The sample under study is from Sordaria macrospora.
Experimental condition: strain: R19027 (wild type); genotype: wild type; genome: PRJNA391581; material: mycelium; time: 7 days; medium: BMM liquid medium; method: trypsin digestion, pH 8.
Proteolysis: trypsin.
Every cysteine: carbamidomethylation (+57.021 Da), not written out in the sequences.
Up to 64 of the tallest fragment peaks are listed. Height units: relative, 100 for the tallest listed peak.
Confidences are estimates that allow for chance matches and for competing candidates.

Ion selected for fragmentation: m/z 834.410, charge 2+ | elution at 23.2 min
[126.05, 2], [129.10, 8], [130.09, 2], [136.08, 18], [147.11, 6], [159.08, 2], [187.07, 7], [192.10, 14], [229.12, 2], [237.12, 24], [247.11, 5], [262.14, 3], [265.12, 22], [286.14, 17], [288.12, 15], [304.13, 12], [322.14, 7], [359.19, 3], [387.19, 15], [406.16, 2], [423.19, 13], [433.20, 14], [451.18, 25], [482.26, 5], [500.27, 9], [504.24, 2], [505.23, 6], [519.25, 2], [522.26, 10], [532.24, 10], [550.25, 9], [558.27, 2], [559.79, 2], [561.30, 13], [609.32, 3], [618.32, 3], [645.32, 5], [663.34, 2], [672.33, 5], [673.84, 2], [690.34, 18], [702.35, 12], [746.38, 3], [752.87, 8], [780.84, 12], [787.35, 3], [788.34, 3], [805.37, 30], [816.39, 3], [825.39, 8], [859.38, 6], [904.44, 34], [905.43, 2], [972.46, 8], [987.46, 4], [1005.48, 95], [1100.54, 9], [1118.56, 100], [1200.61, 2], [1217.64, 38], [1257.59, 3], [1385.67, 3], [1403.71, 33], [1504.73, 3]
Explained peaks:
- y1 +K, 147.11
- y2 +D, 262.14
- y4 +GN, 433.20
- y5 +K, 561.30
- y6 +E, 690.34
- y7 +D, 805.37
- y8 +V, 904.44
- y9 +T, 1005.48
- y10 +L, 1118.56
- y10++, 559.79
- y11 +V, 1217.64
- y11++, 609.32
- y12++ +E, 673.84
- y13 +G, 1403.71
- y13++, 702.35
- y14 +T, 1504.73
- y14++, 752.87
- b2 +YT, 265.12
- b3 +G, 322.14
- b4 +E, 451.18
- b5 +V, 550.25
- b6 +L, 663.34
- b11++, 618.32
- y1-H2O, 129.10
- y1-NH3, 130.09
- y6-H2O, 672.33
- y7-H2O, 787.35
- y7-NH3, 788.34
- y9-H2O, 987.46
- y10-H2O, 1100.54
- y11-NH3, 1200.61
- b2-H2O, 247.11
- b3-H2O, 304.13
- b5-H2O, 532.24
- b6-H2O, 645.32
- b7-H2O, 746.38
- a2, 237.12
- a4, 423.19
- a5, 522.26
- internal TG, 159.08
- internal GE, 187.07
- internal EV, 229.12
- internal GEV, 286.14
- internal TGE, 288.12
- internal TGEV, 387.19
- Y immonium, 136.08
Candidates:
  YTGEVLTVDEKGNDK, near certain
Mods: none | Molecular formula: C71H114N18O28 | Bonds covered: 13 of 14 | Taxon: Sordaria macrospora | Order taken from the database: G12-N13